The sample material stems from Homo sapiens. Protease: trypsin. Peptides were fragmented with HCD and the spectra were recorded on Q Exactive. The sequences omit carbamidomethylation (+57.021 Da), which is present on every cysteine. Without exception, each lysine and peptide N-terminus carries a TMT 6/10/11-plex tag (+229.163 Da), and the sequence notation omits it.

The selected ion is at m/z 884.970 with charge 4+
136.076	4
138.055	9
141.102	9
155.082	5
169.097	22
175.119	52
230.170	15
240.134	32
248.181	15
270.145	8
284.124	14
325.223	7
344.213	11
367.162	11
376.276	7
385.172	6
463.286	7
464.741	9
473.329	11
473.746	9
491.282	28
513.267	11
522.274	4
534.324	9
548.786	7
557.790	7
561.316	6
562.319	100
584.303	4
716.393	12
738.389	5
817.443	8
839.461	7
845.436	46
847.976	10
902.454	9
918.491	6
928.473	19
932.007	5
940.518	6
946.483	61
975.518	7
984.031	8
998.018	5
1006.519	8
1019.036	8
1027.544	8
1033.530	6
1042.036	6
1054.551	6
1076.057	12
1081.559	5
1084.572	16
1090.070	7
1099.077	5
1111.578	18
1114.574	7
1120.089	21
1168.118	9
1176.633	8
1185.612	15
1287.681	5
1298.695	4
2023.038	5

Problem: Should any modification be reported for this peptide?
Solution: None to report.

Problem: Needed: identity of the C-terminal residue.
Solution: Arginine, R.

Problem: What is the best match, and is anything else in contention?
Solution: NFAPGETPAAIANSSGQPYQPLREVLPGNRR
Confidence in the match: near certain

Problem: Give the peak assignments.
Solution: 136.076 imm. Y, 141.102 int AP-CO, 155.082 int PG, 169.097 int AP, 175.119 y1+, 230.170 intact tag, 240.134 int PAA, 270.145 int TPA, 284.124 int PGE, 344.213 b1+, 385.172 int PGET, 463.286 a2+, 491.282 b2+, 534.324 a3+, 562.319 b3+, 716.393 b5+, 817.443 a6+, 839.461 y14-NH3++, 845.436 b6+, 847.976 y14++, 918.491 a7+, 928.473 b7-H2O+, 932.007 y16-NH3++, 946.483 b7+, 975.518 y17-NH3++, 984.031 y17++, 1019.036 y18-NH3++, 1027.544 y18++, 1076.057 y19-NH3++, 1084.572 y19++, 1111.578 y20-NH3++, 1114.574 b9+, 1120.089 y20++, 1168.118 y21-NH3++, 1176.633 y21++, 1185.612 b10+, 1287.681 y24-NH3++, 1298.695 b11+

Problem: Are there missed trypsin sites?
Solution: Missed after R23 and R30; count 2.

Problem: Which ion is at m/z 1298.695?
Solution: Identity of m/z 1298.695: b11+ - the first 11 residues (NFAPGETPAAI), charge 1+.

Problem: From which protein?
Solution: Spermatogenesis-associated serine-rich protein 2 (SPATS2, Q86XZ4), residues 419 to 449.